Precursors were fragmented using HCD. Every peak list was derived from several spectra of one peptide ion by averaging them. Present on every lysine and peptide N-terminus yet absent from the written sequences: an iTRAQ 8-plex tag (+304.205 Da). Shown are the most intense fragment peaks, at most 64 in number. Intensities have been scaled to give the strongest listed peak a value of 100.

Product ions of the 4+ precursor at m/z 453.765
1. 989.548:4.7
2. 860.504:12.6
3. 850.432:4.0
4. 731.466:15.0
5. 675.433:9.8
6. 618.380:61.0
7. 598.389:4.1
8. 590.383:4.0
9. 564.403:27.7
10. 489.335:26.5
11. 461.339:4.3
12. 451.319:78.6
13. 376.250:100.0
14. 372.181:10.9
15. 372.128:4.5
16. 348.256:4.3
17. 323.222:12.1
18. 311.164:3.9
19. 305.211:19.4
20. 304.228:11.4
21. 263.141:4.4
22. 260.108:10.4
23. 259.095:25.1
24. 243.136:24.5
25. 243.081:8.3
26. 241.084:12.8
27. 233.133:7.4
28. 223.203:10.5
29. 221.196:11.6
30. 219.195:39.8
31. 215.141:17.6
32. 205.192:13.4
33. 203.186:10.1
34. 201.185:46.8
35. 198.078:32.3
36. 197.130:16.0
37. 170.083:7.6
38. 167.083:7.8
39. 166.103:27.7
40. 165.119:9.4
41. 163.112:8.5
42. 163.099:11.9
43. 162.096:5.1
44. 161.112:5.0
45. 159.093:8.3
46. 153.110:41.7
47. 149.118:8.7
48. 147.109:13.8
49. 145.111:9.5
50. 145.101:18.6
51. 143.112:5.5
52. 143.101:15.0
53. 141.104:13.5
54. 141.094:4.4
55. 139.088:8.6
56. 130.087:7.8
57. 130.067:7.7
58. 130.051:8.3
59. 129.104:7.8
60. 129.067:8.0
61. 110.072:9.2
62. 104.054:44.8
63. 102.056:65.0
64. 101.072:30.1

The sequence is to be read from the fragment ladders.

From precursor m/z 453.765 and charge 4+, the neutral mass comes to 1811.031 Da.

b series read N-terminus first; origin at a proton (1.007):
b1 376.250: +375.243 = A with the terminal +304.21
b2 489.335: +113.085 = L/I
b3 618.380: +129.045 = E
b4 731.466: +113.086 = L/I
b5 860.504: +129.038 = E
b6 989.548: +129.044 = E
MH+ less water exceeds the last b ion by 804.48, corresponding to an unassigned stretch

The steps fix ALELEE[804.48 Da], where a mass stands for residues that they leave open. Leu and Ile weigh the same, so both are written L.

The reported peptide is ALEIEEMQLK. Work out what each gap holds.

Gap 804.48 -> MQLK(+304.21) (804.483)
The whole peptide comes to 1811.032 Da, against 1811.031 measured.

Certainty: 99%
Fragment annotation: 101.072 imm Q, 102.056 imm E, 104.054 imm M, 305.211 intact tag, 348.256 a1, 372.181 int(EIE), 376.250 b1, 451.319 y1, 461.339 a2, 489.335 b2, 564.403 y2, 590.383 a3, 618.380 b3, 675.433 y3-NH3, 731.466 b4, 860.504 b5, 989.548 b6